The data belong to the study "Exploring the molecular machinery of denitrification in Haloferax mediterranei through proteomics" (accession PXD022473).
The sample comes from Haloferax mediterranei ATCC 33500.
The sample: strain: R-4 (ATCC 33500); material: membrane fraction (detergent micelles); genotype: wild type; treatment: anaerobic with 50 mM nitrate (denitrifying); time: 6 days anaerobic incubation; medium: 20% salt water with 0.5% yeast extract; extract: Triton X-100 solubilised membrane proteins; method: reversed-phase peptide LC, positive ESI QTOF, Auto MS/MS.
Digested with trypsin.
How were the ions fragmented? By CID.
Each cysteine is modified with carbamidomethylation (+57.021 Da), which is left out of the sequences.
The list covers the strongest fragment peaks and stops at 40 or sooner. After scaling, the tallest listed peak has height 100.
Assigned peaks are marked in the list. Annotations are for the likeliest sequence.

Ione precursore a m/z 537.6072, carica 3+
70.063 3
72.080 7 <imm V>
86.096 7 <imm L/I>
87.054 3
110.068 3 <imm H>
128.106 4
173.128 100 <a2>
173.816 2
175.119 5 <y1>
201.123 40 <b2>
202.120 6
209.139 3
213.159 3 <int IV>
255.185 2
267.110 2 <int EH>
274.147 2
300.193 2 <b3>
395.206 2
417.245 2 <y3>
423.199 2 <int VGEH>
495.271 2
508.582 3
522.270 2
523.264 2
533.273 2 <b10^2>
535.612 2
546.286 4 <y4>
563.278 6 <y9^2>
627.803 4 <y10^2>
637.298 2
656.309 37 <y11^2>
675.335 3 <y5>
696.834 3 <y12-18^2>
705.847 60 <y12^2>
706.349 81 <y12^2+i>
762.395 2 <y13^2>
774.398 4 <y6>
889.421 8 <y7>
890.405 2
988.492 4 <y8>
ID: SIVGEHVDVEELER [0.99]
Monoisotopic mass: 1609.7948 Da
Mass error: +3.1 ppm
Explained intensity: 90%
Bond coverage: 12 of 13
Observed mass: 1609.800 Da
Order taken from the database: L12-E13